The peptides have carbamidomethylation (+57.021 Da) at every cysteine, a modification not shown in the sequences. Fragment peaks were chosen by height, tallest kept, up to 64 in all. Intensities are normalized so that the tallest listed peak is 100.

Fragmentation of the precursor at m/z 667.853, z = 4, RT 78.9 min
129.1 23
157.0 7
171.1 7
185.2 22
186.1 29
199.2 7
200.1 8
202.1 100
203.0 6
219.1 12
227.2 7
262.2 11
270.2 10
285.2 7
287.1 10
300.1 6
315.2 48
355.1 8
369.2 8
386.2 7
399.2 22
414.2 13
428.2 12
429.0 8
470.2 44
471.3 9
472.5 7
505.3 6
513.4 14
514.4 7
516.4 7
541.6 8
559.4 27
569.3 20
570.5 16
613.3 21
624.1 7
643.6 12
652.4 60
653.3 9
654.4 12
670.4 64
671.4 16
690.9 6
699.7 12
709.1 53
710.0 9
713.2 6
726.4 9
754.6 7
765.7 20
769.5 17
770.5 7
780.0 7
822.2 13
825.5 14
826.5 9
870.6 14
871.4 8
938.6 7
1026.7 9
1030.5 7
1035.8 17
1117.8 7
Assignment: SNIVGKPMAQLLLGESCTVTVAHSR
ID confidence: very strong, 99%
Molecular formula: C113H194N34O36S2
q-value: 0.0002
Source protein: Bifunctional protein FolD (folD, A0A147I6B4)
Residues: 169-193
Residues whose order the peaks leave open: S1-N2, V4-K6, P7-Q10, G14-E15, S24-R25
Marked peaks: {"y3^2": 200.1, "b2": 202.1, "y2": 262.2, "y5^2": 285.2, "a3": 287.1, "b6^2": 300.1, "b3": 315.2, "a4": 386.2, "y3": 399.2, "b4 or b8^2": 414.2, "y4": 470.2, "y10^2": 559.4, "y5": 569.3, "y12^2": 652.4, "y6": 670.4, "y6 isotope": 671.4, "y13^2": 709.1, "y14^2": 765.7, "y7": 769.5, "y7 isotope": 770.5, "y15^2": 822.2, "y8": 870.6, "y8 isotope": 871.4, "b10 or y19-18^2": 1026.7, "y9": 1030.5, "y19^2": 1035.8}

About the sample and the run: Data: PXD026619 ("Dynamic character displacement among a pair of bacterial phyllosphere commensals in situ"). The study covers Rhizobium sp. Leaf68 and Sphingomonas sp. Leaf257. The peptides come from proteins digested with trypsin. The instrument was Orbitrap Fusion, and the fragmentation method was HCD. The fragment scans are low resolution (about ±0.5 m/z).